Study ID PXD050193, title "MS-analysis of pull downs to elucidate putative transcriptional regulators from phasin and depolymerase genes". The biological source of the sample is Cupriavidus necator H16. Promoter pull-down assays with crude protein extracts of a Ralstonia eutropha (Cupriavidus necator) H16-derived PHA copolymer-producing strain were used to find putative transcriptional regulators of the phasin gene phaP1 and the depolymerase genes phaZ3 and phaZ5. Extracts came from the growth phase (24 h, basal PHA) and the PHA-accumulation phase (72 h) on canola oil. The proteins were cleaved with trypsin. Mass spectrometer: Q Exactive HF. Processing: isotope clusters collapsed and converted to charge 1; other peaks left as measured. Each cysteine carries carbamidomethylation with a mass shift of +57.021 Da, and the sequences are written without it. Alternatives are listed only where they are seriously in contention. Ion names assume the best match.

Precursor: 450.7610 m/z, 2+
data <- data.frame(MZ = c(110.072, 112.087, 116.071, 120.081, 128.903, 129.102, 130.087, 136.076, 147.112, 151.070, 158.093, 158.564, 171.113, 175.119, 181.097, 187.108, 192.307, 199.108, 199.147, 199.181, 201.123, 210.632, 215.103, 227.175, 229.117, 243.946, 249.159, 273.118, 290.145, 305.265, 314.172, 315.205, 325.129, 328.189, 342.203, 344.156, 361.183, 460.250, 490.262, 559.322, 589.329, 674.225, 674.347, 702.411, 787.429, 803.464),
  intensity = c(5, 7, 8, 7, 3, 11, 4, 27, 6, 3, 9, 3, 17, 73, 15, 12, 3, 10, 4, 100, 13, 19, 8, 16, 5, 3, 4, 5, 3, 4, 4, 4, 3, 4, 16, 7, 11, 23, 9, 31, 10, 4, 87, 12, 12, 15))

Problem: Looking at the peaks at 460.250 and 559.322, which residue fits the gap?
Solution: The interval measures 99.072 and matches valine (V), residue mass 99.068.

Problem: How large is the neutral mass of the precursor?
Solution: Take the m/z, subtract 1.00728, multiply what remains by 2, and you get 899.507 Da.

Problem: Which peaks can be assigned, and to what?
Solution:
mz,ion
175.119,y1+ +R
290.145,y2+ +D
361.183,y3+ +A
460.250,y4+ +V
559.322,y5+ +V
674.347,y6+ +D
787.429,y7+ +L
227.175,b2+ +LL
342.203,b3+ +D
158.093,y1-NH3+
273.118,y2-NH3+
344.156,y3-NH3+
199.181,a2+
171.113,int(VA)
187.108,int(DV-CO)
201.123,int(LD-CO)
215.103,int(DV)
229.117,int(LD)
314.172,int(DVV)
328.189,int(LDV)
112.087,Imm-R-NH3

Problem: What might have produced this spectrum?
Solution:
1) LLDVVADR - 0.99